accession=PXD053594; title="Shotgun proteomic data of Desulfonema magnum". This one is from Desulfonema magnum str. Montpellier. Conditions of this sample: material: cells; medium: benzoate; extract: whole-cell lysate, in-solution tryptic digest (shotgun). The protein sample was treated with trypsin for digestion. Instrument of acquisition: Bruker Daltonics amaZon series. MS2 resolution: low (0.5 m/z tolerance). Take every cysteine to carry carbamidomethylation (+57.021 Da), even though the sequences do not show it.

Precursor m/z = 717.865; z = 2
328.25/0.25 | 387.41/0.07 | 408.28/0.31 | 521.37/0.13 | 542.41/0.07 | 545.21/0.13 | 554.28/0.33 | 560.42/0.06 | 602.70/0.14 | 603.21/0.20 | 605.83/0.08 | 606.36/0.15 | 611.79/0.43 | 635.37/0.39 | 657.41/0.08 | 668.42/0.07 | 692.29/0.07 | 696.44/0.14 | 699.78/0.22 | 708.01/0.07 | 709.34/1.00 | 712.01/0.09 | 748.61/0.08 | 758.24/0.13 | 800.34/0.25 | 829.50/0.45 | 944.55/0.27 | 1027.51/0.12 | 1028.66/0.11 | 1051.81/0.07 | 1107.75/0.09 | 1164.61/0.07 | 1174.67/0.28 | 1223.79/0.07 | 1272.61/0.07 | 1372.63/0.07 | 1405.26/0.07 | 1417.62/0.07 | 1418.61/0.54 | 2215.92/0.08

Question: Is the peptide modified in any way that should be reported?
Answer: No modifications to list.

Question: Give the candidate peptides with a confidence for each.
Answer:
#1 VLDYDGHNIFNK | very high

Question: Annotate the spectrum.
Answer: b3 328.25; y3 408.28; y4 521.37; y9++ 554.28; b5 606.36; y10++ 611.79; y5 635.37; y11++ 668.42; prec-H2O++ 709.34; b7 800.34; y7 829.50; y8 944.55; b9 1027.51; y9 1107.75; b10 1174.67

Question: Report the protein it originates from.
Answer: Uncharacterized protein (dnm_085790, A0A975BWI1), residues 72 to 83.

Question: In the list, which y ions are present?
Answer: y3, y4, y5, y7, y8, y9, y10 and y11.